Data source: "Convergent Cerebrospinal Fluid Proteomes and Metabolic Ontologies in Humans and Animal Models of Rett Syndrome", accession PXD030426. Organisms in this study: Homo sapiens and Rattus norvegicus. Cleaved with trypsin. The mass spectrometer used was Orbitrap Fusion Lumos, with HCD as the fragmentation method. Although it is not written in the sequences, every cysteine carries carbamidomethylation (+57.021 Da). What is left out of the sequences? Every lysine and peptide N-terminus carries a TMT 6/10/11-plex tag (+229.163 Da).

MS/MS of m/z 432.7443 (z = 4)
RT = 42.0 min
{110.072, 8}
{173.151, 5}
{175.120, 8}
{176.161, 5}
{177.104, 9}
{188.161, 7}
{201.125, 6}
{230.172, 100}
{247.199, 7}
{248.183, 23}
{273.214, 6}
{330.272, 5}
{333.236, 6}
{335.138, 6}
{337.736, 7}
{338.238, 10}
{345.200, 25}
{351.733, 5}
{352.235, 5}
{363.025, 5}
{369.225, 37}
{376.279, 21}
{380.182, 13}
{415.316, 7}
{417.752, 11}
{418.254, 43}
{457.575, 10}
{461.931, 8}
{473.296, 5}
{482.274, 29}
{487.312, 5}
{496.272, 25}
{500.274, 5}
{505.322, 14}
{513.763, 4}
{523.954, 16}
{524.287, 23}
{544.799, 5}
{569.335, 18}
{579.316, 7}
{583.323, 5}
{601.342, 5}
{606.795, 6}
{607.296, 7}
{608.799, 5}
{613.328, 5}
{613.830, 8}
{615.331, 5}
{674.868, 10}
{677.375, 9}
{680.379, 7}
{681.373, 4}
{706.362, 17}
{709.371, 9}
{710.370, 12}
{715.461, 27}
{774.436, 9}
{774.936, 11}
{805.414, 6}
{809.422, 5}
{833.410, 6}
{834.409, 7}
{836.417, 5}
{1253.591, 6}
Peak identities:
376.279: y1 +K
369.225: y4^2 +PLE(na)
513.763: y6^2 +CE
461.931: y7^3 +K
345.200: b1 +D
351.733: b2^2 +K
496.272: b4^2 +CE
544.799: b5^2 +P
601.342: b6^2 +L
230.172: whole tag
Possible sequences:
1. DKCEPLEK, carrying a sodium ion in place of a proton (+21.982 Da) at an undetermined site [90%]
Neutral mass: 1726.948 Da